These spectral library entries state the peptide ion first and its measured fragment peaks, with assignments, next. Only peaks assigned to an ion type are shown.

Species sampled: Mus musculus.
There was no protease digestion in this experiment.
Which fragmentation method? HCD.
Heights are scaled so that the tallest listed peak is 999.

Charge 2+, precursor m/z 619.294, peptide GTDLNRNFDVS
106.051=130 y1
120.081=375 Imm-F
131.082=239 a2
141.066=196 b2-18
159.077=269 b2
187.108=361 y2-18
205.119=292 y2
256.093=333 b3-18
274.104=301 b3
508.234=175 b9-18(2+)
517.240=131 b9(2+)
771.376=107 b7
851.402=154 y7
918.445=102 b8
1033.472=999 b9
Est. probability: 0.99